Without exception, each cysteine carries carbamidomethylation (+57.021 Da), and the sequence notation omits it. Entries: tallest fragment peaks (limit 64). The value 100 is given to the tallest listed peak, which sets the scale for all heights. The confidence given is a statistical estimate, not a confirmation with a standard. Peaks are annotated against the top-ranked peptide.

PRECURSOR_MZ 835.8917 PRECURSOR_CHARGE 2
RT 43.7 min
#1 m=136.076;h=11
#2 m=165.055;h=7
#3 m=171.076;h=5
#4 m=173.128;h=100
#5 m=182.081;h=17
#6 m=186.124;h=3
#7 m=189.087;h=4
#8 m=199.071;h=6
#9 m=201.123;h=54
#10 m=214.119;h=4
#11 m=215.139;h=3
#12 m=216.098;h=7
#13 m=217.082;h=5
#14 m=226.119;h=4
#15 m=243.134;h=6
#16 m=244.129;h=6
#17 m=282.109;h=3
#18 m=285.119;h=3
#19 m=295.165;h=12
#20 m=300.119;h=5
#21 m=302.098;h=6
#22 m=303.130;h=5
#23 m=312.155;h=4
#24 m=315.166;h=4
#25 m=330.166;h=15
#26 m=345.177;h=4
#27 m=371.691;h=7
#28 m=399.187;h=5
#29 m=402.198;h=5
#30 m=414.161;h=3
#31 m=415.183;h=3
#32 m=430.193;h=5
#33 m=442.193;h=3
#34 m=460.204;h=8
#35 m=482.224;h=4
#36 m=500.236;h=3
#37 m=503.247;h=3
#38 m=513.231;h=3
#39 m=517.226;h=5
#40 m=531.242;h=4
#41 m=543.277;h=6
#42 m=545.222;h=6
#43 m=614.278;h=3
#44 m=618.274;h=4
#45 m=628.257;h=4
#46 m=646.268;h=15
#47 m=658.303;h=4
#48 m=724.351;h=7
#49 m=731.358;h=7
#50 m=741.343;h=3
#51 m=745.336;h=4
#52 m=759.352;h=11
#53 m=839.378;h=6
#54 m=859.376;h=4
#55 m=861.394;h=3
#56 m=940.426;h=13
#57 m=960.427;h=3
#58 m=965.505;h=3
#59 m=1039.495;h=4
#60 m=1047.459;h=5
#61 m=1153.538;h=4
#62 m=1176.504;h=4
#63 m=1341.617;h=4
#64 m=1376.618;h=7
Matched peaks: a2 = 173.128, b2 = 201.123, y1 = 182.081, b3 = 330.166, y8 = 940.426, y2 = 295.165, Imm-Y = 136.076, TDKD internal = 460.204, b13 = 1376.618, TN internal = 216.098, b7 = 731.358, y6 = 724.351, y7 = 839.378, DK internal = 244.129, LE internal = 243.134, DGE internal = 302.098, ES-H2O internal = 199.071, STNV internal = 402.198, ES internal = 217.082, STN internal = 303.130, ST-H2O internal = 171.076, NVTD internal = 430.193, b4-H2O = 399.187, ST internal = 189.087, TNV internal = 315.166, NV internal = 214.119, y9 = 1039.495, TDK internal = 345.177, y10 = 1153.538, b3-H2O = 312.155, y12 = 1341.617, b6-H2O = 614.278, LE-CO internal = 215.139, NV-CO internal = 186.124, b5-H2O = 500.236, DGEL internal = 415.183, STN-H2O internal = 285.119
Matches:
1) SLESTNVTDKDGELY (0.99)
Modified residues: none | Theoretical neutral mass: 1669.7683 Da | Matched intensity: 74% | Protein's organism: Homo sapiens | Stretches of unproven order: S1-L2, S4-T5, K10-E13

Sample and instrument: Sampled organism(s): Homo sapiens. The sample: clinical group: histologically normal; time: fetal; material: heart; extract: SDS-PAGE gel protein fractionation; method: gel fractionation, LTQ Orbitrap Velos; fraction: 21. Fragmented using HCD.